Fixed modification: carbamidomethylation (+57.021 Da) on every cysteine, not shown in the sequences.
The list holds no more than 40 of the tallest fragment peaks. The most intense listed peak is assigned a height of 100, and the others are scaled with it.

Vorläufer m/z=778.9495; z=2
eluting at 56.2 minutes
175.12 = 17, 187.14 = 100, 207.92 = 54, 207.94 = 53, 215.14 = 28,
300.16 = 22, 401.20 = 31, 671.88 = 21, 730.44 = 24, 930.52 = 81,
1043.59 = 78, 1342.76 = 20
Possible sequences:
1) TIGELIAEALDKVGK: 90%
Formula: C69H121N17O23
Precursor error: +1.5 ppm
Explained intensity: 77%
Order not shown by the fragments: T1-I2, G3-E4, A7-E8, A9-K15
Identified fragments: 187.14 -> a2; 215.14 -> b2; 300.16 -> internal IGE; 401.20 -> b4; 671.88 -> y13++; 730.44 -> y7; 930.52 -> y9; 1043.59 -> y10; 1342.76 -> y13

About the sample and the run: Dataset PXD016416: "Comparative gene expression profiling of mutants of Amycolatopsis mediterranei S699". Source organism: Amycolatopsis mediterranei S699. Recorded for this sample: material: cells. Digestion protease: trypsin. Mass spectrometer: Q Exactive.